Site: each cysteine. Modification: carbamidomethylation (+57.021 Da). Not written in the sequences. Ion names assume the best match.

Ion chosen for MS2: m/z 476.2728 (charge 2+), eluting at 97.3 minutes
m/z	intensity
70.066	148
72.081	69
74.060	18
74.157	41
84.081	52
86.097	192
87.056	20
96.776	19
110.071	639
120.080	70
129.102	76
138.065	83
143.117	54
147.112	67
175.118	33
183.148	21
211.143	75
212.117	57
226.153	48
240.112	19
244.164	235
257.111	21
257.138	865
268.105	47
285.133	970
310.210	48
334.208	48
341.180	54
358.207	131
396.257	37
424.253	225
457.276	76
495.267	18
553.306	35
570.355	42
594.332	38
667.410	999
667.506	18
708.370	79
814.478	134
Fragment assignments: y6 (667.41) | b2 (285.13) | a2 (257.14) | imm H (110.07) | y2 (244.16) | internal PLVN (424.25) | imm L/I (86.10) | imm P (70.07) | y7 (814.48) | y3 (358.21) | y4 (457.28) | y1-H2O (129.10) | internal PL (211.14) | imm F (120.08) | imm V (72.08) | y1 (147.11) | y3-NH3 (341.18) | imm K-NH3 (84.08) | internal PLV (310.21) | y2-H2O (226.15) | y6++ (334.21) | y5 (570.36) | b5 (594.33) | internal PL-CO (183.15) | imm N (87.06) | b4 (495.27)
Suggested sequence: HFPLVNPK [99%]
Modifications: none | Monoisotopic mass: 950.5338 Da | Error: -2.9 ppm | Backbone bonds with an ion: 7 of 7 | Order taken from the database: none

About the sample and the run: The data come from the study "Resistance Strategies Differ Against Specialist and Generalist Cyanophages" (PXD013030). Sample details: organism: Synechococcus; treatment: cyanophage infection. The proteins underwent trypsin digestion. Acquired on Q Exactive with HCD.